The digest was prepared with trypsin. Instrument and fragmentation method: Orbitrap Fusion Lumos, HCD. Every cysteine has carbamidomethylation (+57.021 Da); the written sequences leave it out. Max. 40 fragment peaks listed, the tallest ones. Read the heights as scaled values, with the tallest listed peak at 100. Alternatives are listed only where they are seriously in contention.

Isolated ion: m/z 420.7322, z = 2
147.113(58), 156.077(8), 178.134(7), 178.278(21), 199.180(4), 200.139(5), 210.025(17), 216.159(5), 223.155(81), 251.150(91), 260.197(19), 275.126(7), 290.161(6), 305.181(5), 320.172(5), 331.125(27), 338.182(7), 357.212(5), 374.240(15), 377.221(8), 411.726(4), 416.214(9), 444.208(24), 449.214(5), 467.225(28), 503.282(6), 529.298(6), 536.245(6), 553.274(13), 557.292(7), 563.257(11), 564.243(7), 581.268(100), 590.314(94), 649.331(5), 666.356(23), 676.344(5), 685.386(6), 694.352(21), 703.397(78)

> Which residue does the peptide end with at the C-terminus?
Lysine (K)

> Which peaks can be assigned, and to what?
b5 at 581.268; y5 at 590.314; b2 at 251.150; a2 at 223.155; y6 at 703.397; y1 at 147.113; b4 at 467.225; internal-SEN at 331.125; internal-LSEN at 444.208; a6 at 666.356; b6 at 694.352; y2 at 260.197; y3 at 374.240; a5 at 553.274; b5-H2O at 563.257; b5-NH3 at 564.243; b3 at 338.182; y6-H2O at 685.386; y4 at 503.282; b6-H2O at 676.344; b4-H2O at 449.214; b3-H2O at 320.172; y3-NH3 at 357.212; precursor-H2O²⁺ at 411.726

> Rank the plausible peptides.
HLSENIK (prob. 0.99)

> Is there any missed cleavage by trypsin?
The peptide contains none.

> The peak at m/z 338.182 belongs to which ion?
m/z 338.182 is labelled b3, which refers to the first 3 residues (HLS), charge 1+.